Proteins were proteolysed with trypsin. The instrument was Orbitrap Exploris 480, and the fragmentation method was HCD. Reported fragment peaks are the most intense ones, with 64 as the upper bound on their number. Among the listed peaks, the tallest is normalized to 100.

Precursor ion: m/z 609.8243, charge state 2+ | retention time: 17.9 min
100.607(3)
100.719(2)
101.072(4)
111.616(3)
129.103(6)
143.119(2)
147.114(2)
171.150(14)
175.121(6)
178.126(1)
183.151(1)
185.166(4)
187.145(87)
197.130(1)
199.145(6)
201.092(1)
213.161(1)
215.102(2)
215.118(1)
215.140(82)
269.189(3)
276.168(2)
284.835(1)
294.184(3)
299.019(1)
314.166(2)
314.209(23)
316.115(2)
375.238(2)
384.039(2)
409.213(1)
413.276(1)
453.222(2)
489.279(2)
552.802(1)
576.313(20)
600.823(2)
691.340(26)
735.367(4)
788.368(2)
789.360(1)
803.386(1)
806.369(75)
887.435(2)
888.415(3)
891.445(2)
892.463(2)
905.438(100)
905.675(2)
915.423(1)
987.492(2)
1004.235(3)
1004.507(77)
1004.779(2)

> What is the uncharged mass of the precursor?
A neutral mass of 1217.634 Da follows from (m/z − 1.00728) × 2.

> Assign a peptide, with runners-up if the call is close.
1. TLVVDDSNSIR (confidence 99%)

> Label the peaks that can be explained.
171.150 [int. VV-CO] | 175.121 [y1] | 185.166 [int. LV-CO] | 187.145 [a2] | 197.130 [b2-H2O] | 199.145 [int. VV] | 213.161 [int. LV] | 215.102 [int. VD] | 215.140 [b2] | 314.209 [b3] | 375.238 [y3] | 413.276 [b4] | 453.222 [y8 2+] | 489.279 [y4] | 576.313 [y5] | 600.823 [p-H2O 2+] | 691.340 [y6] | 806.369 [y7] | 887.435 [y8-H2O] | 888.415 [y8-NH3] | 905.438 [y8] | 1004.507 [y9]